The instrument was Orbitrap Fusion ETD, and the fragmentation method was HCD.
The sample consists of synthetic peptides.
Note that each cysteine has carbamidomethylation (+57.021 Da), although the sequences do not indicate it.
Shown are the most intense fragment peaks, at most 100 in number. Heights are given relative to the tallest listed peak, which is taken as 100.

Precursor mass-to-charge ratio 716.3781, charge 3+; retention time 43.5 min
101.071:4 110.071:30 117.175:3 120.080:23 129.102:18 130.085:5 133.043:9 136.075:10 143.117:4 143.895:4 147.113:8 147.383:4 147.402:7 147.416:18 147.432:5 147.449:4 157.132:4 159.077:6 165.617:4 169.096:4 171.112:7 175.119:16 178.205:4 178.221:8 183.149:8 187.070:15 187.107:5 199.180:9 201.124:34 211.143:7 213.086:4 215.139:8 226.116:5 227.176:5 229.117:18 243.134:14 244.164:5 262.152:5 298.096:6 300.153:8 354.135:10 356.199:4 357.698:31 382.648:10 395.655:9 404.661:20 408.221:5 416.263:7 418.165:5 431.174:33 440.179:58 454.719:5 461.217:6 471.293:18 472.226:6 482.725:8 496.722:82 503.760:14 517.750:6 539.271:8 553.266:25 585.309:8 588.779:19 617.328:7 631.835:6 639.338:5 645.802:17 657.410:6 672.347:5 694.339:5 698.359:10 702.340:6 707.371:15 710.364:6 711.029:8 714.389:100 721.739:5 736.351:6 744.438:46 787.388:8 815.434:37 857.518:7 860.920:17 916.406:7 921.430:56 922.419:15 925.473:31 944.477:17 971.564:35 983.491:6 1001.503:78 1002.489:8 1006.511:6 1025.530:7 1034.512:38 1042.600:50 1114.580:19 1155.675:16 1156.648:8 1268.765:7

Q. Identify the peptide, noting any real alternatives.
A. HCSANHTALIANLSQILQR (prob. 99%)

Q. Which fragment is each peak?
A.
imm Q: 101.071
imm H: 110.071
imm C(cam): 133.043
y1: 175.119
b2: 298.096
b6++: 354.135
b7-H2O++: 395.655
b7++: 404.661
y3: 416.263
b8-H2O++: 431.174
b8++: 440.179
b9++: 496.722
b10++: 553.266
b11++: 588.779
b12++: 645.802
y5: 657.410
b13++: 702.340
precursor-H2O+++: 710.364
y6: 744.438
y7: 857.518
y8: 971.564
y9: 1042.600
y10: 1155.675
y11: 1268.765

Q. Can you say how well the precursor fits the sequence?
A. Using the theoretical m/z of 716.3761, one obtains an error of +2.8 ppm.

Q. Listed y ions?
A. y1, y3, y5, y6, y7, y8, y9, y10 and y11.

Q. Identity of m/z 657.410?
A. Peak m/z 657.410 -> y5: the last 5 residues (QILQR), charge 1+.

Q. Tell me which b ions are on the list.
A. b2, b6, b7, b8, b9, b10, b11, b12 and b13.